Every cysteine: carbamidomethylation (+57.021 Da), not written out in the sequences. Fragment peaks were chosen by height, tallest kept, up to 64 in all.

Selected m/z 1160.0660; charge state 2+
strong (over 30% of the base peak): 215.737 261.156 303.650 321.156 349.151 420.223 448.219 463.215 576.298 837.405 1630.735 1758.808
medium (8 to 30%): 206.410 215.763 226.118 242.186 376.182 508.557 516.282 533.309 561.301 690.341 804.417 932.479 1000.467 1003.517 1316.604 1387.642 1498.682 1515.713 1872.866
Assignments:
| m/z | ion |
|---|---|
| 261.156 | y2 +NK |
| 376.182 | y3 +D |
| 463.215 | y4 +S |
| 576.298 | y5 +I |
| 690.341 | y6 +N |
| 837.405 | y7 +F |
| 1000.467 | y8 +Y |
| 1316.604 | y11 +TNT |
| 1387.642 | y12 +A |
| 1515.713 | y13 +Q |
| 1630.735 | y14 +D |
| 1758.808 | y15 +K |
| 349.151 | b4 |
| 448.219 | b5 +V |
| 561.301 | b6 +L |
| 804.417 | b8 +KD |
| 932.479 | b9 +Q |
| 1003.517 | b10 +A |
| 1498.682 | y13-17 |
| 321.156 | a4 |
| 420.223 | a5 |
| 533.309 | a6 |
| 242.186 | int LK |
Matches:
1) GAGYVLKDQATNTYFNISDNK (very strong)
Modified residues: none
Calculated mass: 2318.1179 Da
Precursor error: -0.2 ppm
Share of listed intensity explained: 80%
Cleavages seen: 14 of 20
Taxon: Streptococcus mutans
Precursor neutral mass: 2318.117 Da
Stretches of unproven order: G1-Y4, T11-T13, N20-K21

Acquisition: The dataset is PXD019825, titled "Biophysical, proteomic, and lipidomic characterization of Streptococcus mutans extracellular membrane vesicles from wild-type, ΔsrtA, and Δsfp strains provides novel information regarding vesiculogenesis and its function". The sample originates from Streptococcus mutans serotype C. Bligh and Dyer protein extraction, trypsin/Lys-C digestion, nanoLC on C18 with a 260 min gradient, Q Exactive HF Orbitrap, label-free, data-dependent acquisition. Sample conditions: material: cytoplasmic membrane; medium: Terleckyj defined medium; genotype: srtA deletion. Digestion of the proteins employed trypsin. Spectra from Q Exactive HF.